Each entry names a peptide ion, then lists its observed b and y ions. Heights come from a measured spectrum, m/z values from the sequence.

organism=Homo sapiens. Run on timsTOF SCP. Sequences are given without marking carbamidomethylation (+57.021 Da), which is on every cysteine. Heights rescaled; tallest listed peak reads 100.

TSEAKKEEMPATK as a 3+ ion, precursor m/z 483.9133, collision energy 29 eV
248.160 = 75 "y2+"
403.192 = 79 "y7++"
416.250 = 100 "y4+"
517.262 = 51 "b5+"
531.287 = 65 "y9++"
547.291 = 54 "y5+"
566.271 = 50 "b10++"
566.805 = 97 "y10++"
631.326 = 61 "y11++"
645.357 = 39 "b6+"
674.842 = 61 "y12++"
774.399 = 39 "b7+"
805.376 = 43 "y7+"

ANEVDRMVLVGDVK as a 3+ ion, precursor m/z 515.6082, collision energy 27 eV
246.181 = 27 "y2+"
361.208 = 34 "y3+"
418.230 = 34 "y4+"
517.298 = 26 "y5+"
566.313 = 29 "y10++"
615.847 = 67 "y11++"
630.382 = 100 "y6+"
680.369 = 40 "y12++"
685.326 = 11 "b6+"
729.451 = 22 "y7+"
737.390 = 28 "y13++"
816.367 = 17 "b7+"
915.435 = 16 "b8+"

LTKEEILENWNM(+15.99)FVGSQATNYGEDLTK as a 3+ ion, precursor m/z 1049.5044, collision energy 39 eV
361.245 = 28 "y3+"
601.319 = 92 "b5+"
605.314 = 58 "y5+"
662.336 = 58 "y6+"
692.323 = 63 "y13++"
714.403 = 47 "b6+"
741.857 = 78 "y14++"
815.391 = 46 "y15++"
832.903 = 100 "b13++"
882.437 = 67 "b14++"
939.442 = 33 "y8+"
956.530 = 19 "b8+"
1040.490 = 47 "y9+"
1054.012 = 58 "b18++"
1161.557 = 30 "b20++"
1239.585 = 9 "y11+"
1383.639 = 51 "y13+"

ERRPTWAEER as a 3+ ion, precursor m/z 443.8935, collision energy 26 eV
304.162 = 86 "y2+"
433.204 = 58 "y3+"
504.241 = 69 "y4+"
513.759 = 93 "b8++"
522.765 = 100 "y8++"
539.305 = 86 "b4+"
640.353 = 49 "b5+"
690.321 = 32 "y5+"
791.368 = 73 "y6+"

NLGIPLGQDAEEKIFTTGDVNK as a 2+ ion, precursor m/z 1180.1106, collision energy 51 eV
285.156 = 85 "b3+"
532.273 = 100 "y5+"
633.320 = 69 "y6+"
734.368 = 90 "y7+"
1122.615 = 80 "y10+"

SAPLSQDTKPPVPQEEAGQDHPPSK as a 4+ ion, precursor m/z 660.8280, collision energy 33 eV
256.129 = 43 "b3+"
331.198 = 31 "y3+"
369.213 = 46 "b4+"
428.250 = 49 "y4+"
433.212 = 59 "y8++"
468.730 = 100 "y9++"
513.267 = 46 "b10++"
533.252 = 40 "y10++"
565.309 = 46 "y5+"
584.304 = 36 "b6+"
597.773 = 16 "y11++"
611.327 = 46 "b12++"
661.802 = 66 "y12++"
680.336 = 21 "y6+"
710.329 = 77 "y13++"
800.378 = 45 "b8+"
808.389 = 31 "y15++"
856.916 = 62 "y16++"
865.416 = 8 "y8+"
920.963 = 51 "y17++"
936.453 = 31 "y9+"
1029.000 = 100 "y19++"
1065.496 = 81 "y10+"
1136.546 = 40 "y21++"
1194.539 = 21 "y11+"
1322.597 = 31 "y12+"

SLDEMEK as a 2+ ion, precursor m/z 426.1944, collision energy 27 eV
276.155 = 31 "y2+"
316.150 = 14 "b3+"
407.196 = 21 "y3+"
445.193 = 5 "b4+"
536.238 = 20 "y4+"
651.265 = 100 "y5+"
764.349 = 7 "y6+"

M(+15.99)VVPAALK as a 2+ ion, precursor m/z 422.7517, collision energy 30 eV
247.111 = 43 "b2+"
260.197 = 23 "y2+"
331.234 = 49 "y3+"
346.180 = 29 "b3+"
402.271 = 41 "y4+"
443.232 = 30 "b4+"
499.324 = 100 "y5+"
514.269 = 25 "b5+"
598.392 = 50 "y6+"
697.461 = 13 "y7+"

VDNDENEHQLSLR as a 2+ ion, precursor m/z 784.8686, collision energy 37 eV
329.146 = 100 "b3+"
375.235 = 86 "y3+"
444.173 = 59 "b4+"
488.319 = 79 "y4+"
573.215 = 64 "b5+"
616.378 = 76 "y5+"
753.437 = 78 "y6+"
816.301 = 59 "b7+"
882.479 = 84 "y7+"
953.360 = 90 "b8+"
996.522 = 52 "y8+"
1081.418 = 57 "b9+"
1125.565 = 65 "y9+"
1194.502 = 78 "b10+"

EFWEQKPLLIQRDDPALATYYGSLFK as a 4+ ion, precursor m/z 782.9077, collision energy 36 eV
277.118 = 66 "b2+"
489.750 = 80 "y8++"
551.319 = 83 "y5+"
714.382 = 71 "y6+"
877.445 = 48 "y7+"
978.493 = 48 "y8+"
979.505 = 100 "y17++"
1040.547 = 8 "b17++"
1162.614 = 56 "y10+"
1445.731 = 8 "y13+"

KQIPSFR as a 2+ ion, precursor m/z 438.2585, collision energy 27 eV
257.161 = 28 "b2+"
322.187 = 20 "y2+"
370.245 = 46 "b3+"
409.219 = 25 "y3+"
467.298 = 22 "b4+"
506.272 = 100 "y4+"
619.356 = 58 "y5+"
701.398 = 24 "b6+"
747.415 = 54 "y6+"

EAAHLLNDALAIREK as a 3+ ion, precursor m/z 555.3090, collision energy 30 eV
365.235 = 74 "y6++"
375.201 = 64 "b7++"
409.183 = 44 "b4+"
458.267 = 57 "y8++"
522.267 = 78 "b5+"
545.341 = 66 "y4+"
616.378 = 100 "y5+"
628.372 = 64 "y11++"
635.351 = 54 "b6+"
696.902 = 96 "y12++"
729.462 = 65 "y6+"
864.421 = 38 "b8+"
935.458 = 28 "b9+"
1048.542 = 44 "b10+"

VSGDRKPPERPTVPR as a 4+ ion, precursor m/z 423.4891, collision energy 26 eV
272.172 = 47 "y2+"
371.240 = 48 "y3+"
472.288 = 46 "y4+"
524.799 = 76 "y9++"
569.341 = 47 "y5+"
588.846 = 62 "y10++"
660.855 = 100 "b12++"
740.405 = 47 "b7+"
837.458 = 32 "b8+"